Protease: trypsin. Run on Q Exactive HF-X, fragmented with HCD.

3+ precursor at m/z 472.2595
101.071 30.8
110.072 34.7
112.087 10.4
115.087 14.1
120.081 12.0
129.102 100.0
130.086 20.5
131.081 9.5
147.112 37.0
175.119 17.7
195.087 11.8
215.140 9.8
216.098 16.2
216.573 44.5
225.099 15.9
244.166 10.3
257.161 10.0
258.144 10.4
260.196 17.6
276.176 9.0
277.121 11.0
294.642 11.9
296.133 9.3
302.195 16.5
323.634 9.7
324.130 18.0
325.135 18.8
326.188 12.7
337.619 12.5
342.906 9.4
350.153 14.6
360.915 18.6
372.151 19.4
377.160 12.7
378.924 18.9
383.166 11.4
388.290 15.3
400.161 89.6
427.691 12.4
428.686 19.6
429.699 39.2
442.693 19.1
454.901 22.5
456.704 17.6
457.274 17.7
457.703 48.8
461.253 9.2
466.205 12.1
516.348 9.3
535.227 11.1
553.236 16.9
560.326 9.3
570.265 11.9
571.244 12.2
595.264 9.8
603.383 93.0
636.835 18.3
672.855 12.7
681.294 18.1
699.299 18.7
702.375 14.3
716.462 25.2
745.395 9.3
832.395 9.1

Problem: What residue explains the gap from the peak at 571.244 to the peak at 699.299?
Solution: For a gap of 128.055, the match is glutamine (Q), with residue mass 128.059.

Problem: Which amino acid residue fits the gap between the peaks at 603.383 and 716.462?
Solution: With a residue mass of 113.084, leucine or isoleucine (L/I) matches the gap of 113.079.

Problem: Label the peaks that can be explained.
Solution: 147.11 y1; 260.20 y2; 388.29 y3; 516.35 y4; 603.38 y5; 302.20 y5(2+); 716.46 y6; 560.33 y10(2+); 296.13 b3; 383.17 b4; 571.24 b6; 699.30 b7; 350.15 b7(2+); 129.10 y1-H2O; 130.09 y1-NH3; 457.27 y8-H2O(2+); 466.21 b5-H2O; 553.24 b6-H2O; 277.12 b6-H2O(2+); 681.29 b7-H2O; 131.08 a2; 101.07 immonium Q; 110.07 immonium H

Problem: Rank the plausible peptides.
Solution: ASHSTSQLSQKLK
Est. probability: 99%

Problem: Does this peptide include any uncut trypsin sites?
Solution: Number missed: 1, directly after K11.

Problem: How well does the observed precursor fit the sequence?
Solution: The theoretical m/z is 472.2598, which gives an error of -0.6 ppm.